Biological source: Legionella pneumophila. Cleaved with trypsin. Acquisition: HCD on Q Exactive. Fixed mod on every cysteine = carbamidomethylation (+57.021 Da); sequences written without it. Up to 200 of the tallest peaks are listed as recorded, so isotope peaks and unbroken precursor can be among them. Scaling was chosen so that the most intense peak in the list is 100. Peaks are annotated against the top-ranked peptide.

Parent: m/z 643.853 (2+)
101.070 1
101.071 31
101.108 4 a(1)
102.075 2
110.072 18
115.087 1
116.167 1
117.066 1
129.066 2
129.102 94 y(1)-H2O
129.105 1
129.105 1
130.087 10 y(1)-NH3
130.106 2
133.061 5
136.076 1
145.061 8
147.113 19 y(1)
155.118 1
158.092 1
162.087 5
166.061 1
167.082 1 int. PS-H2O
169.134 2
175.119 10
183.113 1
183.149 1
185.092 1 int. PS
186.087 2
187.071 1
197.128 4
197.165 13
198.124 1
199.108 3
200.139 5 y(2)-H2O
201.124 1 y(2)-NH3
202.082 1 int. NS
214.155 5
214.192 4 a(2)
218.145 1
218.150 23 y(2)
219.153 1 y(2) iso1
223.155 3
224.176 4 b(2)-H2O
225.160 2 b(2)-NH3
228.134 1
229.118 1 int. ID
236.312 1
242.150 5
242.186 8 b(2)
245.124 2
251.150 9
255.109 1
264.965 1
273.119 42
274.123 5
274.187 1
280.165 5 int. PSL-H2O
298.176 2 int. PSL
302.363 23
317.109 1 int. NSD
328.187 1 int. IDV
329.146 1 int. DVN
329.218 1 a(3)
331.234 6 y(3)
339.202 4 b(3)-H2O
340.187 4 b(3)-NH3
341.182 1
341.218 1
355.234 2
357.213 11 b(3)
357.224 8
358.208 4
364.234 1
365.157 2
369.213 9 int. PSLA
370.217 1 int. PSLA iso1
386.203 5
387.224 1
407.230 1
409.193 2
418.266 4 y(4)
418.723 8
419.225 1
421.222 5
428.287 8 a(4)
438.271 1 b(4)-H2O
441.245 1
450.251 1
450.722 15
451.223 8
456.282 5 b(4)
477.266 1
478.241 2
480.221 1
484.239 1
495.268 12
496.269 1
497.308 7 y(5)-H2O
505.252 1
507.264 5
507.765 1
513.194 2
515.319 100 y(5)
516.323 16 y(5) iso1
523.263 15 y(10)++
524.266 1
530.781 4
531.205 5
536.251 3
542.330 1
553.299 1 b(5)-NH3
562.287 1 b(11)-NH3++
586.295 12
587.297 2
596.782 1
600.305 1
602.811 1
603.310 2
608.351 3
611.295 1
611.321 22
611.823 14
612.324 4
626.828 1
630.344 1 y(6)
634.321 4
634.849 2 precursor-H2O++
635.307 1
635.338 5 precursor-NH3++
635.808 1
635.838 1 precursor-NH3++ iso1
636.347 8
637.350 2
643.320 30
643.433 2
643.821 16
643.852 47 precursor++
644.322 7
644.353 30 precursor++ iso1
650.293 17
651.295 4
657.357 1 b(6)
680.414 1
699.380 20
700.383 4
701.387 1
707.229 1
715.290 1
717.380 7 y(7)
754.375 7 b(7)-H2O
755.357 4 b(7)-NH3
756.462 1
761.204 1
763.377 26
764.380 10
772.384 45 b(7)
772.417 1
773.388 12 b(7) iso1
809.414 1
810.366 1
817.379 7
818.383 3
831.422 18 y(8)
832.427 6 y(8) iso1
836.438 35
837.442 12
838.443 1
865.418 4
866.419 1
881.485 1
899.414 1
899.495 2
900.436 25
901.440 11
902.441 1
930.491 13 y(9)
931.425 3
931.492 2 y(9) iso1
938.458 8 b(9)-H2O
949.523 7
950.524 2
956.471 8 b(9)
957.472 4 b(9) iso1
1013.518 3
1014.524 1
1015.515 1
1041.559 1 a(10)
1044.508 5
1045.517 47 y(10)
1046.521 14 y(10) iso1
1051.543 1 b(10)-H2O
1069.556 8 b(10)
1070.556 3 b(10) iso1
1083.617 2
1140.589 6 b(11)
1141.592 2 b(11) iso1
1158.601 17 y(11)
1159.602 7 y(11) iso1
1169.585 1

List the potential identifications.
1. KIDVNSDPSLAK (confidence 0.99)

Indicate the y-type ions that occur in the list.
y1, y2, y3, y4, y5, y6, y7, y8, y9, y10 and y11.